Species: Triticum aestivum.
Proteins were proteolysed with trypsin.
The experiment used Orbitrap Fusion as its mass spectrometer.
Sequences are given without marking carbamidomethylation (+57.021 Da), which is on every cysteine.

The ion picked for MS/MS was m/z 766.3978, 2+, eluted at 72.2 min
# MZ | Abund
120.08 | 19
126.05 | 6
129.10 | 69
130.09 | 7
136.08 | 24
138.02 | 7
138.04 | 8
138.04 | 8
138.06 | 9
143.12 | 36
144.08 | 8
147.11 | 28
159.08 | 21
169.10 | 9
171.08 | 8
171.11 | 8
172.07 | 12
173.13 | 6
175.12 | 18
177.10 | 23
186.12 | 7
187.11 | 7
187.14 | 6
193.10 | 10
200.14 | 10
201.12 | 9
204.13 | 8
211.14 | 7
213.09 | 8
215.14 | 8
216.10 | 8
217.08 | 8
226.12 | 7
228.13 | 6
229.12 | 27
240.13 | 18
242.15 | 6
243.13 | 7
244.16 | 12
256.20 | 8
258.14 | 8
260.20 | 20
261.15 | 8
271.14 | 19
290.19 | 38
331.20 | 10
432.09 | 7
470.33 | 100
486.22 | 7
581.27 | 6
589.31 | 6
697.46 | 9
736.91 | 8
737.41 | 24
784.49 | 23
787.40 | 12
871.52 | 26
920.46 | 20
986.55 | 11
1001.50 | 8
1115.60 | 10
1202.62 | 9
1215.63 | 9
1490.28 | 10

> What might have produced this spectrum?
LDTSEDSSGAVPLLK - 0.99

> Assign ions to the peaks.
y1 147.11; y2 260.20; y4 470.33; y7 697.46; y8 784.49; y9 871.52; y10 986.55; y11 1115.60; y12 1202.62; b2 229.12; y1-H2O 129.10; y1-NH3 130.09; a2 201.12; internal SGA 216.10; internal GAV 228.13

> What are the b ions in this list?
b2.

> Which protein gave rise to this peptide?
GrpE protein homolog (LOC123111628, A0A3B6LKT1), residues 196 to 210 (other genes whose proteins hold it: 4).

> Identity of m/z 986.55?
That peak, m/z 986.55, is y10: the last 10 residues (DSSGAVPLLK), charge 1+.